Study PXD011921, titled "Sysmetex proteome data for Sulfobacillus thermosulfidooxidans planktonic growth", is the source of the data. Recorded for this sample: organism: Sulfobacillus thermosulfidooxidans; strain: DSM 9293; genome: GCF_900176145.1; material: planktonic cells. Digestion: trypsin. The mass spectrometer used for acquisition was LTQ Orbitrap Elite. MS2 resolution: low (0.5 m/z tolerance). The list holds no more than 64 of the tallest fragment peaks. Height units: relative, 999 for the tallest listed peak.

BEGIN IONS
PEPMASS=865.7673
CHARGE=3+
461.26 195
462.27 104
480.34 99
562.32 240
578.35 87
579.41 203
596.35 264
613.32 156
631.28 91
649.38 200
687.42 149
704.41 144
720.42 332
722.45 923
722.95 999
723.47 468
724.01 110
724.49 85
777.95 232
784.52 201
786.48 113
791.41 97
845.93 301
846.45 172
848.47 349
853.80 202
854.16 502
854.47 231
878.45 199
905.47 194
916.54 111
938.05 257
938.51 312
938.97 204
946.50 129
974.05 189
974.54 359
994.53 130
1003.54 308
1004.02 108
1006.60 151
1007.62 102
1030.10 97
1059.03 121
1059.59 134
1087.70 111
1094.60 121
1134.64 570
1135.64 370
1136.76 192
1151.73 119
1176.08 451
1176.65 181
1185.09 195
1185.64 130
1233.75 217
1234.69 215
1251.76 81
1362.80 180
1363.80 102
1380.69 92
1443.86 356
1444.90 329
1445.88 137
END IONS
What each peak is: 461.26 y4+; 562.32 y5+ +T; 649.38 y6+ +S; 720.42 y7+ +A; 791.41 y8+ +A; 848.47 y9+ +G; 905.47 y10+ +G; 946.50 y19++; 1185.09 y23++; 704.41 b6+; 1362.80 b12+; 845.93 b15++ +EQA; 938.51 b18++ +GGA; 974.05 b19++ +A; 1030.10 y21-H2O++; 687.42 b6-NH3+; 1059.03 b21-H2O++; 1087.70 b22-H2O++; 1003.54 b9+ or y20++; 1363.80 b12+ isotope
Top candidate: LLYEANPMAFLVEQAGGAASTGTQR
Probability: 99%
Alternative assignments: nothing close
Mods: none
Molecular formula: C113H179N31O37S
Calculated monoisotopic mass: 2594.2799 Da
Error: +0.1 ppm
Bond coverage: 10 of 24
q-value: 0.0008
Neutral mass: 2594.280 Da